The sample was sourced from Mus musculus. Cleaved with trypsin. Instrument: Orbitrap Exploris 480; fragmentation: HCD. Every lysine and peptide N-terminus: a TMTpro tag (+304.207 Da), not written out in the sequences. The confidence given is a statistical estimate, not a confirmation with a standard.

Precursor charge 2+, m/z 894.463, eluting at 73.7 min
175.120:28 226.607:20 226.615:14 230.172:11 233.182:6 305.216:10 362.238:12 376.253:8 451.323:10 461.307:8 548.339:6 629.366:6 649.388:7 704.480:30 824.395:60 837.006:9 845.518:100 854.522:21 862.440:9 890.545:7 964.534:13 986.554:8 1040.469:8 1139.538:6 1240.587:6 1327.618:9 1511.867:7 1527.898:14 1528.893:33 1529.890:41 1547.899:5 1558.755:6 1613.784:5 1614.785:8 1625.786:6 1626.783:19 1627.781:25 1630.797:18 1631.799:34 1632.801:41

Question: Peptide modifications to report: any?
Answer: None.

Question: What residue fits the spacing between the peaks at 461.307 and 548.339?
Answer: Here the gap is 87.032, a match for serine (S) with its residue mass of 87.032.

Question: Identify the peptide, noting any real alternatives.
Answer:
#1 GVSTVTDAASGTFDR | very strong, 99%

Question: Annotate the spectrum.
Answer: 175.120: y1, 305.216: cleaved tag, 362.238: b1, 461.307: b2, 548.339: b3, 649.388: b4, 824.395: y8, 964.534: b7, 1040.469: y10, 1139.538: y11, 1240.587: y12, 1327.618: y13

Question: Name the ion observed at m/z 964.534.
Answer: Ion: b7. m/z: 964.534. Corresponds to the first 7 residues (GVSTVTD), charge 1+.

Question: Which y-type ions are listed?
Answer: y1, y8, y10, y11, y12 and y13.

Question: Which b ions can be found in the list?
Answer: b1, b2, b3, b4 and b7.

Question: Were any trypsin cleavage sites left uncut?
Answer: No missed cleavages.